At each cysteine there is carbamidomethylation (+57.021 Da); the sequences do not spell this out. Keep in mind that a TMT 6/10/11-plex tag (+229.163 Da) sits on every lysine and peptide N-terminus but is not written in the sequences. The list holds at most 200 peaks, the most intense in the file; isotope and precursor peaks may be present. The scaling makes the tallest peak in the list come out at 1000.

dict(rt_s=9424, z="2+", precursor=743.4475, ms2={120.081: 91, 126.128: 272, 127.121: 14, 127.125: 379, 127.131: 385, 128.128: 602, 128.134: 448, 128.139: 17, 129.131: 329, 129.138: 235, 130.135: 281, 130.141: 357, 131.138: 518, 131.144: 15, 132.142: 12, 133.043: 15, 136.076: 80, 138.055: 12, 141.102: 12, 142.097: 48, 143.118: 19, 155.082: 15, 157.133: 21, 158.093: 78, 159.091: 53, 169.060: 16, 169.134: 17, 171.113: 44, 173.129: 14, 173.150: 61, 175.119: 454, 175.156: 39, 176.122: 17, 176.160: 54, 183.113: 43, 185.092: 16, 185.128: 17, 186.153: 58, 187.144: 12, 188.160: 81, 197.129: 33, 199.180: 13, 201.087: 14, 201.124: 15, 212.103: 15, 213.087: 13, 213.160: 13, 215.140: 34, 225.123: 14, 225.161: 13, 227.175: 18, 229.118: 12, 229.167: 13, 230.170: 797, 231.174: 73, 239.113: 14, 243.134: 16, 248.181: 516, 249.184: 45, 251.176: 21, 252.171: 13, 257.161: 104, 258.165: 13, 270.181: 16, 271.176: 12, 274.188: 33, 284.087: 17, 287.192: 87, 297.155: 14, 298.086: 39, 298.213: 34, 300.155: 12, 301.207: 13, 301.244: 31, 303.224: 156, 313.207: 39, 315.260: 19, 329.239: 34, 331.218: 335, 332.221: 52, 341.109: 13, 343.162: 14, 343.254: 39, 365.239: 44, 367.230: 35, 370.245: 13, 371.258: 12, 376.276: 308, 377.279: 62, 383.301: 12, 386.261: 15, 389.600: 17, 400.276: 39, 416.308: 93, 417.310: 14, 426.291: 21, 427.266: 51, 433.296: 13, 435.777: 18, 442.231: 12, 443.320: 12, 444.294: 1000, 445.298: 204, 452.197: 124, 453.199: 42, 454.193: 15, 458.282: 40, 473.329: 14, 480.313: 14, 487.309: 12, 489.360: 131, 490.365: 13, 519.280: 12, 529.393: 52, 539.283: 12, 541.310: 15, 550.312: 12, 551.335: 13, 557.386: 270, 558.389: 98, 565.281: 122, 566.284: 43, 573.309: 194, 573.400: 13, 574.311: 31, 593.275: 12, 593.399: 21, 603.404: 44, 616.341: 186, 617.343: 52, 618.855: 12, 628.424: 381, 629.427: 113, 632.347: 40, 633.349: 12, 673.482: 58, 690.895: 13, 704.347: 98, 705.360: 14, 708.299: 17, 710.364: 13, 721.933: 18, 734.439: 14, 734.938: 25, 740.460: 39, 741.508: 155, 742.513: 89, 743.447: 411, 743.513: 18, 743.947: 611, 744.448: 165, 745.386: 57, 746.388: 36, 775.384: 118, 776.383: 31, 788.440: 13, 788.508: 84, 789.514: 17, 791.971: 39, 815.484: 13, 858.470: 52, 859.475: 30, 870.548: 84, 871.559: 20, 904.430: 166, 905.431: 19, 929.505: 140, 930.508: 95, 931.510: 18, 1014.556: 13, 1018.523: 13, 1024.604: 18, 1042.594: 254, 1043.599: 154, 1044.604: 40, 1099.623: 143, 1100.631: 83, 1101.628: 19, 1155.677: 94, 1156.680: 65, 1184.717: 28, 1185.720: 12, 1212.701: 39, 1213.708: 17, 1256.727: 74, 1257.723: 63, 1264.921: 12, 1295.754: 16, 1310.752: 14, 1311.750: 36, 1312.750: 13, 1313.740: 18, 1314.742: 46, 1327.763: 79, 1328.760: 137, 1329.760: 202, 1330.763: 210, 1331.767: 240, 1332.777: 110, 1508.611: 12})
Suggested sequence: TLLALEGDGLVR (99%)
Elemental formula: C63[13C]4H117N16[15N]O20 | Mass error: +2.6 ppm | Backbone bonds with an ion: 9 of 11 | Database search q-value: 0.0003 | From protein: Supervillin (SVIL, O95425) | Location: 455-466 | Taxon: Homo sapiens | Precursor neutral mass: 1484.880 Da
Peak labels:
126.128 reporter
127.121 reporter
127.125 reporter
127.131 reporter
128.128 reporter
128.134 reporter
128.139 reporter
129.131 reporter
129.138 reporter
130.135 reporter
130.141 reporter
131.138 reporter
131.144 reporter
132.142 reporter iso1
143.118 int. GL-CO
157.133 int. LA-CO
158.093 y1-NH3
171.113 int. GL
175.119 y1
176.122 y1 iso1
185.128 int. LA
199.180 int. LL-CO
213.160 int. LV
215.140 int. LE-CO
225.123 int. LE-H2O
227.175 int. LL
230.170 whole tag
231.174 whole tag iso1
243.134 int. LE
257.161 y2-NH3
258.165 y2-NH3 iso1
270.181 int. GLV
274.188 y2
298.213 int. LLA
300.155 int. LEG
303.224 a1
331.218 b1
332.221 b1 iso1
343.162 int. GDGL
370.245 y3-NH3
416.308 a2
417.310 a2 iso1
426.291 b2-H2O
427.266 y4-NH3
529.393 a3
541.310 y5-H2O
557.386 b3
558.389 b3 iso1
616.341 y6
617.343 y6 iso1
628.424 b4
629.427 b4 iso1
734.439 p-H2O++
734.938 p-NH3++
741.508 b5
742.513 b5 iso1
743.447 p++
743.513 b5 iso2
743.947 p++ iso1
744.448 p++ iso2
745.386 y7
746.388 y7 iso1
858.470 y8
859.475 y8 iso1
870.548 b6
871.559 b6 iso1
929.505 y9
930.508 y9 iso1
931.510 y9 iso2
1042.594 b8
1043.599 b8 iso1
1044.604 b8 iso2
1099.623 b9
1100.631 b9 iso1
1101.628 b9 iso2
1155.677 y11
1156.680 y11 iso1
1184.717 a10
1185.720 a10 iso1
1212.701 b10
1213.708 b10 iso1

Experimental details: Biological source: Homo sapiens. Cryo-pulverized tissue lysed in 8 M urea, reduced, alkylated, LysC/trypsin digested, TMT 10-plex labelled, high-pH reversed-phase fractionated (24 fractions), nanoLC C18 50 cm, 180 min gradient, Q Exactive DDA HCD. Experimental condition: material: lung tissue; clinical group: never-smoker lung adenocarcinoma without EGFR or ALK alteration; extract: tryptic peptides, high-pH reversed-phase fraction, global proteome; fraction: 5. Digest: trypsin. Instrument: Q Exactive (fragmentation by HCD).